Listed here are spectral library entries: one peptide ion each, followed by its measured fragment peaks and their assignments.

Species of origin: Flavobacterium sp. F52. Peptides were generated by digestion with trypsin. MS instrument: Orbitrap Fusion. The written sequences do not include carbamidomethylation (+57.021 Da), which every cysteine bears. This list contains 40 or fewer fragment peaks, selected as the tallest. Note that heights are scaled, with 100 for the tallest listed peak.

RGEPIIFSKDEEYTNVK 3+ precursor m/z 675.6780
333.701 10 b6(2+)
343.172 20 b3
360.221 10 y3
440.222 14 b4
450.752 7 b8(2+)
461.270 8 y4
506.292 6
525.311 15 a5
553.305 82 b5
563.273 20 y9(2+)
572.311 28 b10(2+)
606.790 21 y10(2+)
624.333 15 y5
636.827 13 b11(2+)
638.395 17 a6
664.331 6
666.389 100 b6
669.676 26 precursor-18(3+)
677.974 7
680.320 20 y11(2+)
687.347 10
701.351 14 b12(2+)
736.867 6 y12(2+)
737.362 12
753.373 9 y6
754.387 6
768.880 9
782.886 8 b13(2+)
785.464 12 a7
813.457 57 b7
824.907 10
833.404 7 b14(2+)
858.465 7
882.412 31 y7
890.430 9 b15(2+)
890.923 15
900.492 33 b8
939.963 6 b16(2+)
997.444 53 y8
1126.545 7
Match confidence: confident, 99%